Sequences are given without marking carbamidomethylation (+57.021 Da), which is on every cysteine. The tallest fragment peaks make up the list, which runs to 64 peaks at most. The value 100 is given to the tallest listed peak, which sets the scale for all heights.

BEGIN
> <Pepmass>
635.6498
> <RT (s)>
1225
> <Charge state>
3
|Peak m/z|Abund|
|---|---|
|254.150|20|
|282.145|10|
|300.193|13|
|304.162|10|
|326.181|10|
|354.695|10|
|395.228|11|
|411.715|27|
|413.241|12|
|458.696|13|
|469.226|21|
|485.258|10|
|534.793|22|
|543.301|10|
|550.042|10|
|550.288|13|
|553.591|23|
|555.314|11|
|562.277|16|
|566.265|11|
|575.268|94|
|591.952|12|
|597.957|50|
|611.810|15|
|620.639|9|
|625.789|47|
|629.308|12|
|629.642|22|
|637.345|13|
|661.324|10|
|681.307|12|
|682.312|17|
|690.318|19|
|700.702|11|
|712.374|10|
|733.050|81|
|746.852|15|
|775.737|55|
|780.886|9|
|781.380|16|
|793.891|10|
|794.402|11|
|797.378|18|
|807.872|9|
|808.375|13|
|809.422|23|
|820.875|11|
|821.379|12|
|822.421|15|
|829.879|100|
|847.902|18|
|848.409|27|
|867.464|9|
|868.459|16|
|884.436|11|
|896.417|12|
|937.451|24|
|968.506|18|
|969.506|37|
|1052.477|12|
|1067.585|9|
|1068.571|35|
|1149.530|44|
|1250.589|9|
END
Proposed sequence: LPTTLETPDN(deam)GGGPHLER
Conf.: near certain
Modifications: deamidation on N10; Formula: C81H129N23O30; Calculated mass: 1903.9276 Da; Precursor mass error: +0.0 ppm; Matched intensity: 44%; From protein: histidine kinase (MXAN_0733, Q1DEC4); Position in protein: 571-588; Organism: Myxococcus xanthus; Precursor neutral mass: 1903.928 Da
Explained peaks:
304.162 y2
326.181 y5^2+
354.695 y6^2+
395.228 b4-H2O
411.715 y8^2+
413.241 b4
469.226 y9^2+
566.265 y11-H2O^2+
575.268 y11^2+
597.957 y17^3+
625.789 y12^2+
629.642 parent-H2O^3+
637.345 b6-H2O
681.307 y13-H2O^2+
690.318 y13^2+
746.852 y14^2+
797.378 y15^2+
822.421 y8
847.902 y16^2+
848.409 y16^2+ iso1
896.417 y17^2+
937.451 y9
968.506 b9
1052.477 y10
1149.530 y11
1250.589 y12

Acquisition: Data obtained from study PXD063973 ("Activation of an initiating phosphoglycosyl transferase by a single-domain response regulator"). Sample origin: Myxococcus xanthus DK 1622. Proteins were cut into peptides with trypsin. Fragmentation: HCD; instrument: Orbitrap Exploris 480.